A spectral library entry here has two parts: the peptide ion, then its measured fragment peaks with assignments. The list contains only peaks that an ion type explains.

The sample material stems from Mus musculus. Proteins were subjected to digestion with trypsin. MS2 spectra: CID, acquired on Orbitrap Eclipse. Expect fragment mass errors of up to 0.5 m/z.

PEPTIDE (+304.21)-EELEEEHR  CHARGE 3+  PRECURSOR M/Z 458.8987
m/z=175.14, I=9.2 [y1]
m/z=276.67, I=16.8 [y4-H2O++]
m/z=285.71, I=6.2 [y4++]
m/z=312.26, I=20.8 [y2]
m/z=341.26, I=32.6 [y5-H2O++]
m/z=350.27, I=12.8 [y5++]
m/z=403.30, I=3.0 [b4++]
m/z=406.86, I=34.7 [y6++]
m/z=434.44, I=23.4 [b1]
m/z=441.28, I=33.0 [y3]
m/z=453.09, I=14.1 [precursor-H2O+++]
m/z=563.31, I=100.0 [b2]
m/z=564.13, I=19.6 [b2 M+1]
m/z=570.44, I=83.8 [y4]
m/z=600.90, I=13.3 [b7++]
m/z=658.46, I=5.6 [b3-H2O]
m/z=676.55, I=68.0 [b3]
m/z=681.41, I=15.6 [y5-H2O]
m/z=682.45, I=3.9 [y5-H2O M+1]
m/z=699.50, I=55.3 [y5]
m/z=805.48, I=19.7 [b4]
m/z=806.46, I=3.6 [b4 M+1]
m/z=812.59, I=4.1 [y6]
m/z=934.67, I=5.7 [b5]
m/z=1063.60, I=7.4 [b6]
Est. probability: 0.99

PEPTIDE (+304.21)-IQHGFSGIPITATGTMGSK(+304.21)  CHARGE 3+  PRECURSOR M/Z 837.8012
m/z=370.79, I=6.7 [b4++]
m/z=444.48, I=7.5 [b5++]
m/z=451.50, I=14.1 [y1]
m/z=516.52, I=24.6 [b7++]
m/z=538.42, I=19.3 [y2]
m/z=539.55, I=5.6 [y2 M+1]
m/z=573.20, I=84.5 [b8++]
m/z=595.52, I=74.3 [y3]
m/z=596.58, I=11.5 [y3 M+1]
m/z=678.28, I=24.1 [b10++]
m/z=683.59, I=5.3 [b3]
m/z=684.60, I=54.9 [y11++]
m/z=719.56, I=5.6 [b11-H2O++]
m/z=726.54, I=24.1 [y4]
m/z=727.51, I=6.8 [y4 M+1]
m/z=728.68, I=15.6 [b11++]
m/z=755.02, I=16.1 [b12-H2O++]
m/z=764.16, I=11.8 [b12++]
m/z=814.62, I=20.5 [b13++]
m/z=827.60, I=18.1 [y5]
m/z=866.59, I=7.1 [y6-H2O]
m/z=884.93, I=100.0 [b15-H2O++ or y6]
m/z=893.60, I=27.9 [b15++]
m/z=950.29, I=52.7 [b16-H2O++]
m/z=959.08, I=12.3 [b16++]
m/z=985.59, I=19.2 [y7]
m/z=986.55, I=11.3 [y7 M+1]
m/z=987.91, I=55.4 [b17++]
m/z=1022.07, I=4.8 [b18-H2O++]
m/z=1031.08, I=13.6 [b18++]
m/z=1031.77, I=23.1 [b7]
m/z=1056.70, I=10.1 [y8]
m/z=1057.66, I=5.3 [y8 M+1]
m/z=1144.69, I=64.9 [b8]
m/z=1145.66, I=35.4 [b8 M+1]
m/z=1157.79, I=13.6 [y9]
m/z=1367.89, I=29.2 [y11]
m/z=1368.91, I=31.1 [y11 M+1]
Est. probability: 0.99

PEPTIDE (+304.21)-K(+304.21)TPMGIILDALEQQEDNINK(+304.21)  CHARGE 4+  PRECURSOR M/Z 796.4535
m/z=451.41, I=16.6 [y1]
m/z=548.46, I=9.0 [y2-NH3]
m/z=565.62, I=100.0 [y2]
m/z=619.27, I=9.9 [b6++]
m/z=678.60, I=7.0 [y3]
m/z=732.15, I=10.1 [b8++]
m/z=759.85, I=27.2 [y10-NH3++ or b15+++]
m/z=825.29, I=24.0 [b10++]
m/z=882.00, I=45.3 [b11++]
m/z=946.12, I=26.7 [b12++]
m/z=1010.53, I=30.0 [b13++]
m/z=1074.52, I=10.2 [b14++]
Est. probability: 0.99